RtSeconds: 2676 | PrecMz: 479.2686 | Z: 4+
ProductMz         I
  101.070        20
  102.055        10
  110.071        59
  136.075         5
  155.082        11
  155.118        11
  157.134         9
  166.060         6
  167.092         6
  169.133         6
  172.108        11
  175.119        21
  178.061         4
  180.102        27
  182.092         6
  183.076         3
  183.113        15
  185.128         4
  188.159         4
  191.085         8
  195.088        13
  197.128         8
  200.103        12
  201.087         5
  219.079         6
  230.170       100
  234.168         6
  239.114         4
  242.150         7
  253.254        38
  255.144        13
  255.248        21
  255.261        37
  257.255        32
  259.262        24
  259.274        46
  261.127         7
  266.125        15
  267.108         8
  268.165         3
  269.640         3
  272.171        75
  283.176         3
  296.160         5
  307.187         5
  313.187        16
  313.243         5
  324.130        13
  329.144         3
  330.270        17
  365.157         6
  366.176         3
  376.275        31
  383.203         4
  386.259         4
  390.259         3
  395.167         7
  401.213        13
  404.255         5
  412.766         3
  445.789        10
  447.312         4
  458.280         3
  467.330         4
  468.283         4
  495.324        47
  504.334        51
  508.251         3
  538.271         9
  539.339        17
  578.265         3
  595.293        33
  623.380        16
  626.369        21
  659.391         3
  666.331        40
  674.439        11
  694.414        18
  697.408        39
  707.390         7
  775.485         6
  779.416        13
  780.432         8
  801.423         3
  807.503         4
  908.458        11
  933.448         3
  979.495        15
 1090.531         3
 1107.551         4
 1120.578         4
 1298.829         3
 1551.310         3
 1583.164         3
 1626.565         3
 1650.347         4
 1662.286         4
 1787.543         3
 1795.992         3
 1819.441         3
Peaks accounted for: 175.119 y_1; 272.171 y_2; 401.213 y_3; 538.271 y_4; 269.640 y_4++; 595.293 y_5; 666.331 y_6; 779.416 y_7; 908.458 y_8; 979.495 y_9; 1107.551 y_10; 495.324 b_2; 623.380 b_3; 694.414 b_4; 807.503 b_5; 404.255 b_5++; 468.283 b_6++; 255.144 y_2-NH3; 383.203 y_3-H2O; 261.127 y_4-NH3++; 578.265 y_5-NH3; 1090.531 y_10-NH3; 330.270 a_1; 467.330 a_2; 242.150 internal LAG; 266.125 internal AGH; 313.187 internal QAL; 324.130 internal GHE; 329.144 internal QAE; 395.167 internal AGHE; 101.070 immonium Q; 102.055 immonium E; 110.071 immonium H; 230.170 cleaved tag
Sequences that fit:
- K[TMT6plex]HQALQAELAGHEPR, probability 65%
- [TMT6plex]-KHQALQAELAGHEPR, probability 35%
Too few site-determining ions to place the modification firmly.
Protein match: Spectrin alpha (MGAL_10B045158, A0A8B6D810); Residues: 834-848; Taxon: Mytilus galloprovincialis; Measured neutral mass: 1913.045 Da

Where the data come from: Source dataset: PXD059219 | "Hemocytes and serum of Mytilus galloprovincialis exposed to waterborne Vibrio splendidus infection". The sample analysed here came from Mytilus galloprovincialis. Conditions of this sample: run type: fraction series; material: hemocytes; tmt mix: 5 control and 5 Vibrio splendidus infected pools; fraction: high pH fraction 3. The sample was digested using trypsin. Mass spectrometer: LTQ Orbitrap Elite.